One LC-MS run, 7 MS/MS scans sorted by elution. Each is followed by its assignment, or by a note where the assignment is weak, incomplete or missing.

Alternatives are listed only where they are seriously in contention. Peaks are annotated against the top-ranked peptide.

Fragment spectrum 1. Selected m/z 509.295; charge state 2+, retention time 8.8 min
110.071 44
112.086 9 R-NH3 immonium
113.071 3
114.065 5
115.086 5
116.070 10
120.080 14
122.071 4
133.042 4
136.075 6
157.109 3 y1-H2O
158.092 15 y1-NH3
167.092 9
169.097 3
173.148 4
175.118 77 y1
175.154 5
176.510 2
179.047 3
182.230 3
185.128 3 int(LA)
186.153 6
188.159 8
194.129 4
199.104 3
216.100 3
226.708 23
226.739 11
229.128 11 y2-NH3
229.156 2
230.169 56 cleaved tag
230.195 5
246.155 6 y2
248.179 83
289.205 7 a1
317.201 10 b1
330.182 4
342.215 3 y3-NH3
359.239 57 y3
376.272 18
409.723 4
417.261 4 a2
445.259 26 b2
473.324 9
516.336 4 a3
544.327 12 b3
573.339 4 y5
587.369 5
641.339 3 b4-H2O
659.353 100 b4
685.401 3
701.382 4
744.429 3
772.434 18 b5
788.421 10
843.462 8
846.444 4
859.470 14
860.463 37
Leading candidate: [TMT6plex]-SQVDLAR (firm)
Matched intensity: 52% | Order not fixed by the main ion series: none

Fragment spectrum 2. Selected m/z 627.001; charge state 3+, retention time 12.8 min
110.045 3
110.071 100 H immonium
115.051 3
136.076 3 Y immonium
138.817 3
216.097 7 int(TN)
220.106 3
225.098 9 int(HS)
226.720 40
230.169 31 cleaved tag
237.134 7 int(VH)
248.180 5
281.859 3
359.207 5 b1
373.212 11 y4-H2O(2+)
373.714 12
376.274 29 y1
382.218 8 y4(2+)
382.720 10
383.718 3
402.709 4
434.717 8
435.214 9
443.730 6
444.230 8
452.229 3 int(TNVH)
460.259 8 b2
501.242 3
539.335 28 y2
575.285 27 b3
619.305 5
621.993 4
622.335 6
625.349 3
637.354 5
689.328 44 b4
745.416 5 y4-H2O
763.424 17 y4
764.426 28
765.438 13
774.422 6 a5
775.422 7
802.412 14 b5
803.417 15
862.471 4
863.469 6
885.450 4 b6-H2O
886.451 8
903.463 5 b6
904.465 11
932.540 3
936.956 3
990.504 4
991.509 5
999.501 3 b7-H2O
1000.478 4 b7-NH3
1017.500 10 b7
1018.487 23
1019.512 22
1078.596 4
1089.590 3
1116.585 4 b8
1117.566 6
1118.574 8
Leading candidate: [TMT6plex]-ETN[Deamidated]NLTNVHSYK[TMT6plex] (good); or [TMT6plex]-ETNN[Deamidated]LTNVHSYK[TMT6plex] (speculative)
Matched intensity: 55% | Protein's organism: Arabidopsis thaliana | Order not fixed by the main ion series: H9-S10

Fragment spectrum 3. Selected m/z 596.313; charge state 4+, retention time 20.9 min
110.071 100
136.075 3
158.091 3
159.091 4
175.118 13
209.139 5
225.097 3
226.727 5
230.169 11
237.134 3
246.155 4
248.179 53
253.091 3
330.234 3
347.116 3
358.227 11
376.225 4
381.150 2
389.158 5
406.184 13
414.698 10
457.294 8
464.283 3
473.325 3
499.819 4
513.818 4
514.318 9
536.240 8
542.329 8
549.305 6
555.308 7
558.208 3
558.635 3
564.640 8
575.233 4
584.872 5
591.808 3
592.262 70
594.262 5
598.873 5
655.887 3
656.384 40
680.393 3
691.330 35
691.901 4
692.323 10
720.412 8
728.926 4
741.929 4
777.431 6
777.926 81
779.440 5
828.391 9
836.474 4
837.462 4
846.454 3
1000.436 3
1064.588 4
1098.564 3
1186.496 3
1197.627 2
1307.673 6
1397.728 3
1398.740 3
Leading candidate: no peptide assigned

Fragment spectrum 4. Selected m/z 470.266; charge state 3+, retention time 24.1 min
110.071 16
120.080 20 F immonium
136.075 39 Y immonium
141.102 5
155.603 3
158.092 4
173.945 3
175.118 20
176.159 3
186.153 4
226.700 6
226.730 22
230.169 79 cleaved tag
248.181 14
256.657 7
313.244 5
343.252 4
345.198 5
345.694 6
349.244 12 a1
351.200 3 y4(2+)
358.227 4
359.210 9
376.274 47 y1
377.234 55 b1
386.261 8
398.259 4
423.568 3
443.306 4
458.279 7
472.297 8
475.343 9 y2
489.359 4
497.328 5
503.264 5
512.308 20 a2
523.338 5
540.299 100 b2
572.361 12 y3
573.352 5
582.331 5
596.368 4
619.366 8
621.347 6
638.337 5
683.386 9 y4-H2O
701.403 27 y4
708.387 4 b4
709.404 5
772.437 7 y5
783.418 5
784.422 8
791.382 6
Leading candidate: [TMT6plex]-FYPAED[Dehydrated]VK[TMT6plex] (fair); or [TMT6plex]-FYPAE[Dehydrated]DVK[TMT6plex] (speculative)

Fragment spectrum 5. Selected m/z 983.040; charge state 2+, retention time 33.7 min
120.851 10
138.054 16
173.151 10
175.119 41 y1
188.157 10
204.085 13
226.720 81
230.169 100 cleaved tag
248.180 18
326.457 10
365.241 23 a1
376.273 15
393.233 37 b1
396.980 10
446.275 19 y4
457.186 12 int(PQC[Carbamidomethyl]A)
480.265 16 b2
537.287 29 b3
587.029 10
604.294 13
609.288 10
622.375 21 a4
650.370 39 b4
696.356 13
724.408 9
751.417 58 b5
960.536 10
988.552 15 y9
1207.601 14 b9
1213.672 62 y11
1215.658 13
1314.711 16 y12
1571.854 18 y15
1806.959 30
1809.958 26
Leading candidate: [TMT6plex]-YSGLTPQC[Carbamidomethyl]AIVVATVR selected as M+1 (firm)
Matched intensity: 61% | Order not fixed by the main ion series: P6-Q7, C8-A9, I10-V12, A13-V15

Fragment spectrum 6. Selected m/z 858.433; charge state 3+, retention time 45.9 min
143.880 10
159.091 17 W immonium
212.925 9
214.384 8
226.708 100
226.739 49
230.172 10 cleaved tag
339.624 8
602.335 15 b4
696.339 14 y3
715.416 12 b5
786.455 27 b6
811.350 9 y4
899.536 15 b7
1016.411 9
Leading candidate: [TMT6plex]-EATAIAIWSVTQNFDC[Carbamidomethyl]C[Carbamidomethyl]K[TMT6plex] selected as M+1 (good)
Matched intensity: 38% | Order not fixed by the main ion series: E1-A4, W8-F14, C16-K18

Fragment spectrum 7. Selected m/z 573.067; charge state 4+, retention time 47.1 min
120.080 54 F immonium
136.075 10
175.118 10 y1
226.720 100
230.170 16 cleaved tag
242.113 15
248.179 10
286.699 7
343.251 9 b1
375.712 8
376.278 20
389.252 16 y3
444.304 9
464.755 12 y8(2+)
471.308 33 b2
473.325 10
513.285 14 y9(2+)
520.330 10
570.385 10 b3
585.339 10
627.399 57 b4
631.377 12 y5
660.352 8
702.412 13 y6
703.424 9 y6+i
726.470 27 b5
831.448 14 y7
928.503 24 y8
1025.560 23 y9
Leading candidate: [TMT6plex]-IQVGVFSATMPPEALEITR selected as M+1 (firm)
Matched intensity: 62% | Order not fixed by the main ion series: F6-M10, L15-E16, I17-T18

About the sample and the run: Species: Arabidopsis thaliana. The study compares the proteome response to endoplasmic reticulum stress, induced by tunicamycin, in seedlings of two Arabidopsis ecotypes (Col and Ler) differing in stress sensitivity, with a bzip28 bzip60 double mutant in the Col background as a further control. Untreated and treated seedlings were analysed in three biological replicates using TMT isobaric labelling, so each run holds a mix of conditions. Recorded for this sample: material: whole seedlings. Proteins were digested with trypsin. Instrument used: Q Exactive. Fragmentation used: HCD.